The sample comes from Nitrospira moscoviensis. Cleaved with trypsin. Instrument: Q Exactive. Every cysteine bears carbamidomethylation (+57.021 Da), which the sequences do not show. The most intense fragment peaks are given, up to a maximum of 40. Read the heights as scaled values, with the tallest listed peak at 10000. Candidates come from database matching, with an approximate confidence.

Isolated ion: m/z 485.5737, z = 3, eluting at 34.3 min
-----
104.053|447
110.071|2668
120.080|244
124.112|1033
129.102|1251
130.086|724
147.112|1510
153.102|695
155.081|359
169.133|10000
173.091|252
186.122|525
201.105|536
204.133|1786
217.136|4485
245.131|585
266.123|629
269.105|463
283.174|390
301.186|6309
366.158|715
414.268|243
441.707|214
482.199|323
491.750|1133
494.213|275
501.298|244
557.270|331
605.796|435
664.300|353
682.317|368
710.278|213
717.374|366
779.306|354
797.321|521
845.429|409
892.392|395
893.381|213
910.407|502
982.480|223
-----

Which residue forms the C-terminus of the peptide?
K (lysine).

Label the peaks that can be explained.
Imm-M at 104.053 | Imm-H at 110.071 | y1-H2O at 129.102 | y1-NH3 at 130.086 | y1 at 147.112 | PG internal at 155.081 | y2-H2O at 186.122 | y2 at 204.133 | a2 at 217.136 | b2 at 245.131 | HQ internal at 266.123 | MH internal at 269.105 | y3-H2O at 283.174 | y3 at 301.186 | PMH internal at 366.158 | y4 at 414.268 | HQTD internal at 482.199 | y9++ at 491.750 | PMHQ internal at 494.213 | y5 at 501.298 | y10++ at 557.270 | y11++ at 605.796 | y7 at 717.374 | y8 at 845.429

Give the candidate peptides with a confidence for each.
#1 LMPMHQTDSLPGK - 99%

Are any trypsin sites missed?
None.

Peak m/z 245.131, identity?
The peak at m/z 245.131 belongs to b2, i.e. the first 2 residues (LM), charge 1+.

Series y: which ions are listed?
y1, y2, y3, y4, y5, y7, y8, y9, y10 and y11.

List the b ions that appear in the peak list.
b2.